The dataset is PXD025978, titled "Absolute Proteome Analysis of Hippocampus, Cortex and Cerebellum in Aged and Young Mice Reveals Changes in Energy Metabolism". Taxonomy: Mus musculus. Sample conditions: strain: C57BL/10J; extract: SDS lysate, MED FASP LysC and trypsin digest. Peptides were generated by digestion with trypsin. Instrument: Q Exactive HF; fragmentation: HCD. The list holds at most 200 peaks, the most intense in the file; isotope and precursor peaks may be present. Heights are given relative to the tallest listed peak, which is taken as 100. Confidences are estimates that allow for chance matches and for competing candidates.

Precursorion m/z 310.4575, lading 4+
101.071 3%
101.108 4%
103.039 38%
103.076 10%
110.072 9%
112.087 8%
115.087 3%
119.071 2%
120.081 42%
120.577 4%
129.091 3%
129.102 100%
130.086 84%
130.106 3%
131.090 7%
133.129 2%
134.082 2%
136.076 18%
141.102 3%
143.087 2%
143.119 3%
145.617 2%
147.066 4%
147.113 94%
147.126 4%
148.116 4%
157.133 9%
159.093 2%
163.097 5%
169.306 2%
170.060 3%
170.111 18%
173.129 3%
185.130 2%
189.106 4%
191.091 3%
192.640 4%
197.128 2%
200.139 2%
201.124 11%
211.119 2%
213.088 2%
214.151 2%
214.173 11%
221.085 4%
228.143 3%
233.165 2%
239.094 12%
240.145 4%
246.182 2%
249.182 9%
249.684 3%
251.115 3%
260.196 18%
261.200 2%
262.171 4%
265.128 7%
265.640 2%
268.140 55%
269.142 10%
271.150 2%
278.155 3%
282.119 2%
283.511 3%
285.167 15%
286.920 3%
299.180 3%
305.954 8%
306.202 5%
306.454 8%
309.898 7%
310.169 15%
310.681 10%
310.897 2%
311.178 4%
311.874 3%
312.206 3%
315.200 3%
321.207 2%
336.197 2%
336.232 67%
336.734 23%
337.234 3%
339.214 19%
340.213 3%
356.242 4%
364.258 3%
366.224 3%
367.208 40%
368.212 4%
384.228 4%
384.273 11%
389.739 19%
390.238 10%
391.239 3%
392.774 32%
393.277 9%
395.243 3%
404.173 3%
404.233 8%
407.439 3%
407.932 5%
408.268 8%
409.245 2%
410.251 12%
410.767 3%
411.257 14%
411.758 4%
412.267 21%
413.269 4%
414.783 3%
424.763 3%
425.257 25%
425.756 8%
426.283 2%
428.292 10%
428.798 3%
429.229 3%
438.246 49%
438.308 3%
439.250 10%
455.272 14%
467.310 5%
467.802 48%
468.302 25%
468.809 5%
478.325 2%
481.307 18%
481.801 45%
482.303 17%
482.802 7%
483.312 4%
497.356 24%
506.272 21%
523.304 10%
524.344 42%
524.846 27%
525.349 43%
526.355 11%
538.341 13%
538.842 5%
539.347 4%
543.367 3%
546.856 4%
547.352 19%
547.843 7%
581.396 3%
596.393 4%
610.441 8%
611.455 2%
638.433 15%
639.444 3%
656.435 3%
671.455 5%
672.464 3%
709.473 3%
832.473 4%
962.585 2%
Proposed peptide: QRVAIARAILK
Match probability: 0.99
Elemental formula: C55H103N19O13
Calculated mass: 1237.7983 Da
Explained intensity: 54%
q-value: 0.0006
Source protein: Iron-sulfur clusters transporter ABCB7, mitochondrial (Abcb7, Q61102)
Assignments:
  147.11 y1
  260.20 y2
  671.46 y6
  336.23 y6++
  392.77 y7++
  428.29 y8++
  285.17 b2
  143.09 b2++
  455.27 b4
  228.14 b4++
  546.86 b10++
  129.10 y1-H2O
  130.09 y1-NH3
  214.15 y4-NH3++
  268.14 b2-NH3
  134.08 b2-H2O++
  366.22 b3-H2O
  367.21 b3-NH3
  438.25 b4-NH3
  389.74 b7-NH3++
  424.76 b8-H2O++
  425.26 b8-NH3++
  962.59 b9-NH3
  481.31 b9-H2O++
  481.80 b9-NH3++
  538.34 b10-NH3++
  101.07 a1
  356.24 a3
  305.95 precursor-H2O++++
  306.20 precursor-NH3++++
  157.13 AI-CO internal
  185.13 AI internal
  299.18 ARA internal
  412.27 AIAR internal
  101.11 Imm-K
  112.09 Imm-R-NH3
  130.11 y1-H2O isotope
  131.09 y1-NH3 isotope
  148.12 y1 isotope
  261.20 y2 isotope
  269.14 b2-NH3 isotope
  336.73 y6++ isotope
  337.23 y6++ 2nd isotope
  368.21 b3-NH3 isotope
  390.24 b7-NH3++ isotope
  393.28 y7++ isotope
  413.27 AIAR internal isotope
  425.76 b8-NH3++ isotope
  428.80 y8++ isotope
  439.25 b4-NH3 isotope
  482.30 b9-NH3++ isotope
  482.80 b9-NH3++ 2nd isotope
  538.84 b10-NH3++ isotope
  539.35 b10-NH3++ 2nd isotope
  672.46 y6 isotope